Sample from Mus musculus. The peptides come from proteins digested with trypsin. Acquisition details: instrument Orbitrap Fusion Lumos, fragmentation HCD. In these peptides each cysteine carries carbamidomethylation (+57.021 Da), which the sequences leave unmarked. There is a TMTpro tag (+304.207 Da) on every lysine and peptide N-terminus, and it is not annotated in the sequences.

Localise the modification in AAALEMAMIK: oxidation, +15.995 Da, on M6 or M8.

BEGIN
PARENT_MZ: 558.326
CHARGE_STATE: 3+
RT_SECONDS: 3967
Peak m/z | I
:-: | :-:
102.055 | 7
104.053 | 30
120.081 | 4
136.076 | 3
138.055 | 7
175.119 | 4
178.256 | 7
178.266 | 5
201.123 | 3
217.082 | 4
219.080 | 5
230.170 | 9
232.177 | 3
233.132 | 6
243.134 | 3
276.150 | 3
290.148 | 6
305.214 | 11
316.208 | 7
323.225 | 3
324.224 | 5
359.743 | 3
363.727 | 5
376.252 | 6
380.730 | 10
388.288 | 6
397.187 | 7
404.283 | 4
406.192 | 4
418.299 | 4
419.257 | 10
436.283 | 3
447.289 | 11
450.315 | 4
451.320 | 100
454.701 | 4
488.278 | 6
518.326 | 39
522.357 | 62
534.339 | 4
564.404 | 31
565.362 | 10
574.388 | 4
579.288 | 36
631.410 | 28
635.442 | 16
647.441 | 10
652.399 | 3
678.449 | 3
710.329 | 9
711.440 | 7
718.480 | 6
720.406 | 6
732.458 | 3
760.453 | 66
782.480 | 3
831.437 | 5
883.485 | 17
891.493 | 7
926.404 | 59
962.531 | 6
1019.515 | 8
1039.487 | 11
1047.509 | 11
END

The fragment evidence, y3 at 711.440, b6 at 891.493 and b7 at 962.531, agrees with M8 but not with M6. The modification is located at M8, i.e. AAALEMAM[+15.9949]IK.

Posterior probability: 0.99
Fragment assignments: immonium E at 102.055, immonium M at 104.053, AM[+15.9949] internal at 219.080, LE internal at 243.134, cleaved tag at 305.214, b1 at 376.252, b2 at 447.289, y1 at 451.320, b3 at 518.326, y2 at 564.404, b4 at 631.410, y3-CH4SO at 647.441, y3 at 711.440, y4-CH4SO at 718.480, a5 at 732.458, b5 at 760.453, y4 at 782.480, b6 at 891.493, b7 at 962.531